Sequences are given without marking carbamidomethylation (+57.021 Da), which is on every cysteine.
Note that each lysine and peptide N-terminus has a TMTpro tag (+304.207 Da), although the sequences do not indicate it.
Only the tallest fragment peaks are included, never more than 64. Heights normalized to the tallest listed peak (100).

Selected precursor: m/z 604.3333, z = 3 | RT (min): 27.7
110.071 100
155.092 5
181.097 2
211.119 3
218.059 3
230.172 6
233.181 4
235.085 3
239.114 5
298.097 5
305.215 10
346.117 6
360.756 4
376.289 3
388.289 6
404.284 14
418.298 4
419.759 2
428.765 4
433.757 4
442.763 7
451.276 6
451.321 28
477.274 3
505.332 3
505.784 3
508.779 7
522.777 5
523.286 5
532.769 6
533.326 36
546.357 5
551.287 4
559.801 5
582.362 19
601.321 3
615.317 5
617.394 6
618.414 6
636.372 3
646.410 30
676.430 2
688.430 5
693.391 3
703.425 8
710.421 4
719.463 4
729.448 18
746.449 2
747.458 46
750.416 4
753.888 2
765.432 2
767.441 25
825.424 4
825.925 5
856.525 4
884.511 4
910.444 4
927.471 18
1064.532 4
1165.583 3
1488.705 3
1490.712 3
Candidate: VEITHCGQMK
ID confidence: 0.99
PTMs: only the fixed ones | Monoisotopic mass: 1809.9727 Da | Share of listed intensity explained: 78% | Bonds covered: 9 of 9 | Protein match: Protein argonaute-2 (AGO2, Q9UKV8) | Neutral mass: 1809.978 Da | Stretches of unproven order: none
Assigned peaks: 110.071 imm. H, 211.119 internal-TH-CO, 218.059 internal-CG, 239.114 internal-TH, 298.097 internal-HC, 305.215 tag ion, 346.117 internal-CGQ, 376.289 a_1, 404.284 b_1, 433.757 b_5-H2O++, 442.763 b_5++, 451.321 y_1, 505.332 a_2, 522.777 b_6++, 532.769 y_6++, 533.326 b_2, 551.287 b_7++, 582.362 y_2, 615.317 b_8++, 618.414 a_3, 646.410 b_3, 693.391 y_3-NH3, 710.421 y_3, 719.463 a_4, 729.448 b_4-H2O, 747.458 b_4, 750.416 y_4-NH3, 767.441 y_4, 856.525 a_5, 884.511 b_5, 910.444 y_5-NH3, 927.471 y_5, 1064.532 y_6, 1165.583 y_7

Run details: Species of origin: Homo sapiens. Conditions of this sample: material: cells. The enzyme used for digestion was trypsin. Precursors were fragmented using HCD.